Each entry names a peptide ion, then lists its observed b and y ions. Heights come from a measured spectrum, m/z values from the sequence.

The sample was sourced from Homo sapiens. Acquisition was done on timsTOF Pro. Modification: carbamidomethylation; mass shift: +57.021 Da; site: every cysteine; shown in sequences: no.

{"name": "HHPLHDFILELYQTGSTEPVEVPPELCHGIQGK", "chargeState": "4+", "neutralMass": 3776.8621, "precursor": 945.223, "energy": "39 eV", "moz": [618.314,676.859,369.178,442.712,872.944,502.298,1060.016,1132.055,799.388,988.991,620.317,499.254,485.262,894.951,1017.502,667.848,830.430,758.391,1235.620,555.796,332.193,1643.833,945.475,1108.542,1272.132,1352.711,275.125,997.500,781.903,639.357,1068.026,822.420,1239.627,737.348,1463.731,1138.567,1213.586,884.416,622.321], "relInt": [1.00,0.51,0.43,0.38,0.38,0.34,0.34,0.34,0.33,0.32,0.32,0.31,0.29,0.28,0.28,0.28,0.28,0.27,0.26,0.25,0.24,0.22,0.22,0.22,0.21,0.21,0.20,0.20,0.19,0.17,0.17,0.16,0.16,0.15,0.15,0.10,0.07,0.03,0.03], "ion": ["y11++","b11++","b6++","b7++","b14++","y5","b18++","y21++","y7","y18++","b10++","b8++","b4","y16++","y19++","y12++","y15++","b12++","y11","b9++","y3","b13","y17++","b19++","b22++","b11","b2","b8","y14++","y6","y20++","b13++","b10","b6","y13","y10","y22++","b7","b5"]}

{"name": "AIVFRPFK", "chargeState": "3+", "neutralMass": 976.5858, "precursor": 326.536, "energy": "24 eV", "moz": [694.404,547.335,294.181,391.234,793.472], "relInt": [1.00,0.94,0.85,0.83,0.75], "ion": ["y5","y4","y2","y3","y6"]}

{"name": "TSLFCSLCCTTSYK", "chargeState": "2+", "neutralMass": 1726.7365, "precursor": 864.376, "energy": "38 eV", "moz": [919.365,449.239,397.208,1119.481,609.270,1279.512,302.171,498.256,310.176,759.334,1032.449,599.304,1426.580], "relInt": [1.00,0.95,0.90,0.87,0.85,0.85,0.84,0.62,0.41,0.40,0.28,0.18,0.18], "ion": ["y7","b4","y3","y9","b5","y10","b3","y4","y2","y6","y8","y5","y11"]}

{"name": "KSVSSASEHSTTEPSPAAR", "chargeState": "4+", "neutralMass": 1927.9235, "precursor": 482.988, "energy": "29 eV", "moz": [414.246,666.307,501.278,776.378,500.738,457.222,317.193,315.203,598.331,560.304,758.350,1016.501,1000.469,1202.565,913.437], "relInt": [1.00,0.78,0.74,0.64,0.60,0.55,0.49,0.44,0.31,0.24,0.23,0.21,0.19,0.12,0.04], "ion": ["y4","b13++","y5","b8","b10++","b9++","y3","b3","y6","b6","b15++","y10","b10","b12","b9"]}

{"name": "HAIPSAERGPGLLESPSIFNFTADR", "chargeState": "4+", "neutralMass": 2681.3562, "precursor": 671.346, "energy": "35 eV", "moz": [870.410,609.299,462.231,714.883,758.399,983.495,322.187,593.820,650.362,862.453,850.442,723.342,362.175,584.293,290.146,1053.534,1167.579,506.272,980.518,1383.654,1070.526,919.474], "relInt": [1.00,0.99,0.90,0.67,0.57,0.50,0.50,0.48,0.47,0.43,0.42,0.39,0.35,0.34,0.33,0.31,0.29,0.28,0.17,0.17,0.16,0.15], "ion": ["y7","y5","y4","b14++","b15++","y8","b3","b12++","b13++","b8","b17++","y6","y6++","y10++","y2","y19++","y10","b5","b19++","y12","y9","b9"]}